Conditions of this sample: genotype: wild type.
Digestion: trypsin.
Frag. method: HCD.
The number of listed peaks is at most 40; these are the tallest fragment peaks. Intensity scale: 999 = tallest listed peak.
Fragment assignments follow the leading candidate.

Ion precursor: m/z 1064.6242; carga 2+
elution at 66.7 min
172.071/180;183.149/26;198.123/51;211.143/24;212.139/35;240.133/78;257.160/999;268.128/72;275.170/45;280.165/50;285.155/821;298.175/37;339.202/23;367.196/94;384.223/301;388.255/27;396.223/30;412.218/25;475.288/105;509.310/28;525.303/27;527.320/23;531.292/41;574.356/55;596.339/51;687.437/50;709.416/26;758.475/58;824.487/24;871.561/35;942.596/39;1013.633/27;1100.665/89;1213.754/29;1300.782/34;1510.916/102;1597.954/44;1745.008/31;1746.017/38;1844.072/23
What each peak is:
* 275.170 = y3+
* 388.255 = y4+
* 475.288 = y5+
* 574.356 = y6+
* 687.437 = y7+
* 758.475 = y8+
* 871.561 = y9+
* 942.596 = y10+
* 1013.633 = y11+
* 1100.665 = y12+
* 1213.754 = y13+
* 1300.782 = y14+
* 1510.916 = y16+
* 1597.954 = y17+
* 1745.008 = y18+
* 1844.072 = y19+
* 172.071 = b1+
* 285.155 = b2+
* 384.223 = b3+
* 531.292 = b4+
* 268.128 = b2-NH3+
* 367.196 = b3-NH3+
* 257.160 = a2+
* 183.149 = int(PL-CO)
* 211.143 = int(PL)
* 280.165 = int(SPL-H2O)
* 298.175 = int(SPL)
* 1746.017 = y18+ M+1
Sequences that fit: {"(+57.02)-NIVFSPLSISAALALVSLGAK": 0.65, "(+57.02)-NIVFSPLSISAALAIVSLGAK": 0.20}
The I/L forms fit the peaks equally well.